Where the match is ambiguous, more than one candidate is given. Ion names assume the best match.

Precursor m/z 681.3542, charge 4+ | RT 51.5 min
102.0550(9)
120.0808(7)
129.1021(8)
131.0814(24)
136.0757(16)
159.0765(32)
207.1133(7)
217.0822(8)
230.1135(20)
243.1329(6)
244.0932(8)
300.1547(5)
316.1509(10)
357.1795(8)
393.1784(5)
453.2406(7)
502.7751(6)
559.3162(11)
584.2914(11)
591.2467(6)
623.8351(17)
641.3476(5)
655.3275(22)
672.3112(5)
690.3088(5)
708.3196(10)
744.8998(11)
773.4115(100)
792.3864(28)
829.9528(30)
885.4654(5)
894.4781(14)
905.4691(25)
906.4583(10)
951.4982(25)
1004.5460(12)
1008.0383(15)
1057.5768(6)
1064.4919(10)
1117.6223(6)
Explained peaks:
m/z 102.0550: Imm-E
m/z 131.0814: a2+
m/z 136.0757: Imm-Y
m/z 159.0765: b2+
m/z 217.0822: int. SE
m/z 230.1135: b3+
m/z 243.1329: int. EI
m/z 244.0932: int. NE
m/z 300.1547: int. EIG
m/z 316.1509: int. SEV
m/z 357.1795: int. LNE
m/z 393.1784: b4+
m/z 453.2406: y8++
m/z 502.7751: y9++
m/z 559.3162: y10++
m/z 584.2914: y5+
m/z 591.2467: b6-H2O+
m/z 623.8351: y11++
m/z 655.3275: y6+
m/z 690.3088: b7-H2O+
m/z 708.3196: b7+
m/z 744.8998: y13++
m/z 773.4115: y14++
m/z 792.3864: y7+
m/z 829.9528: y15++
m/z 885.4654: y16-H2O++
m/z 894.4781: y16++
m/z 905.4691: y8+
m/z 951.4982: y17++
m/z 1004.5460: y9+
m/z 1008.0383: y18++
m/z 1057.5768: y19++
m/z 1064.4919: b10+
m/z 1117.6223: y10+
First choice: SAAYSEVLNEIGELELVLHAHNSAR 99%
Modifications: none
Chemical formula: C118H188N34O40
Matched intensity: 93%
Backbone bonds with an ion: 17 of 24
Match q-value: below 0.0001
Organism: Akkermansia muciniphila
Observed mass: 2721.388 Da

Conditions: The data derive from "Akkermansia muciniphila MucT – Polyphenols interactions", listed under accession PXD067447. The biological source of the sample is Akkermansia muciniphila ATCC BAA-835. Sample conditions: strain: MucT (ATCC BAA-835); material: cells; medium: basal medium; treatment: vehicle control; time: 12 h. Proteins were proteolysed with trypsin. Data were collected with HCD fragmentation on Orbitrap Exploris 480.